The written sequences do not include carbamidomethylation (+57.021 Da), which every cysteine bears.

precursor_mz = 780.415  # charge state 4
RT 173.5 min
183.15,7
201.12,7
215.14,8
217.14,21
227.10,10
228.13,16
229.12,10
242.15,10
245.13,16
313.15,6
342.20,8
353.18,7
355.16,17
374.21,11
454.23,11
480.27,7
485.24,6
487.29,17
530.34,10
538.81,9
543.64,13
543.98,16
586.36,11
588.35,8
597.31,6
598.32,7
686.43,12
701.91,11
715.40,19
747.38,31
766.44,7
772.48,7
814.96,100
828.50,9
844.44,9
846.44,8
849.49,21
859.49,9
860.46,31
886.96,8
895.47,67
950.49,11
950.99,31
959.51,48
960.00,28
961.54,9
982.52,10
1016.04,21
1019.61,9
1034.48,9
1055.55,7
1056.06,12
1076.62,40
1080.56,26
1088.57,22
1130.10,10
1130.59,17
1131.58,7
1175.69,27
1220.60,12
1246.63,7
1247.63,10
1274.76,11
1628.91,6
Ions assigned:
m/z 530.34: y4
m/z 686.43: y6
m/z 849.49: y7
m/z 1019.61: y9
m/z 1076.62: y10
m/z 538.81: y10++
m/z 1175.69: y11
m/z 588.35: y11++
m/z 1274.76: y12
m/z 701.91: y13++
m/z 766.44: y14++
m/z 1628.91: y15
m/z 814.96: y15++
m/z 543.64: y15+++
m/z 959.51: y17++
m/z 1016.04: y18++
m/z 1080.56: y19++
m/z 1130.10: y20++
m/z 245.13: b2
m/z 747.38: b6
m/z 860.46: b7
m/z 1088.57: b9
m/z 950.49: y17-H2O++
m/z 950.99: y17-NH3++
m/z 217.14: a2
m/z 201.12: int. VE-CO
m/z 227.10: int. EP
m/z 228.13: int. QV
m/z 229.12: int. VE
m/z 342.20: int. LVE
m/z 355.16: int. PEQ
m/z 454.23: int. PEQV
m/z 487.29: int. PIYL
m/z 586.36: int. PIYLV
m/z 715.40: int. PIYLVE
m/z 543.98: y15+++ iso1
m/z 1130.59: y20++ iso1
Candidates, best first:
* LMEPIYLVEIQ[+0.9840]CPEQVVGGIYGVLNRK (very strong, 99%)
Modifications: deamidation on Q11
Protein match: Elongation factor 2 (EEF2, P13639)
Residues: 740-766
Protein's organism: Homo sapiens
Observed mass: 3117.631 Da
Residues whose order the peaks leave open: L1-M2, E3-Y6, Q11-C12, G19-I20, G22-V23, L24-K27

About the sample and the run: The sample material stems from Homo sapiens. Sample conditions: run type: fraction series; material: cell lysate tryptic digest; method: 2D SCX-RP UHPLC-MS/MS, long gradients; fraction: SCX 50 mM salt step. Cleavage enzyme: trypsin. For these spectra the fragmentation method was HCD.